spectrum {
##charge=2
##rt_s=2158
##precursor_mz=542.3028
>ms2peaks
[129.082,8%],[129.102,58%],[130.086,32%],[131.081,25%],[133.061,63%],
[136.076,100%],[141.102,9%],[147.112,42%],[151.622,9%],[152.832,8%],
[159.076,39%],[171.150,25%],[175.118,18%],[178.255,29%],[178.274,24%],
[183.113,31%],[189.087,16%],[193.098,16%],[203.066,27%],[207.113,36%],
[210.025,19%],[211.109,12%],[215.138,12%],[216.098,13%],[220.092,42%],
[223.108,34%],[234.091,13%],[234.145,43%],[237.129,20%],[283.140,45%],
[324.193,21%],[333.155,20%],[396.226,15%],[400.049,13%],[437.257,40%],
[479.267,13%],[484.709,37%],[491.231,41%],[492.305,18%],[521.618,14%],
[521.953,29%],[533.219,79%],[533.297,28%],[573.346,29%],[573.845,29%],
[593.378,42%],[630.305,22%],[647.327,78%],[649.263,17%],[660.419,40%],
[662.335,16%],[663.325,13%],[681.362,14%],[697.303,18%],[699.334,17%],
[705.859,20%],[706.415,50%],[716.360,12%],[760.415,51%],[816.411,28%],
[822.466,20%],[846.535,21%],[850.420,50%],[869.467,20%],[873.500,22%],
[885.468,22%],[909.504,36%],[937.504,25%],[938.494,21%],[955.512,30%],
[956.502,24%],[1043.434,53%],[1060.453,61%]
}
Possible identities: {"[Gln->pyro-Glu]-QVLIRPC[Carbamidomethyl]SK": "99%"}
Elemental formula: C47H82N14O13S
Theoretical neutral mass: 1082.5907 Da
Precursor mass error: +0.4 ppm
Share of listed intensity explained: 30%
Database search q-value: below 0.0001
Protein match: Small ribosomal subunit protein uS8 (Rps15a, P62245)
Measured neutral mass: 1082.591 Da
Stretches of unproven order: Q1-V2, P6-C7
Marked peaks: 647.327: y5+, 129.102: y1-H2O+, 760.415: y6+, 234.145: y2+, 593.378: b5+, 147.112: y1+, 491.231: y4+, 437.257: y7++, 909.504: a8+, 130.086: y1-NH3+, 183.113: a2+, 533.297: precursor-H2O++, 937.504: b8+, 873.500: y7+, 630.305: y5-NH3+, 324.193: b3+, 193.098: b2-H2O+, 211.109: b2+

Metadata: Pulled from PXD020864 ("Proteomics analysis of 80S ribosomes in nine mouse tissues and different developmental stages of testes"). Sample from Mus musculus. The study profiles the protein composition of 80S monosomes purified from nine adult mouse tissues to look for tissue-specific ribosome heterogeneity. It also profiles testes at 1, 2, 3 and 4 weeks after birth to follow ribosome composition during testis development. Recorded for this sample: material: kidney; time: adult; extract: 80S ribosome (monosome) proteins. Peptides were generated by digestion with trypsin. Fragmentation by HCD; spectra measured on Orbitrap Fusion Lumos.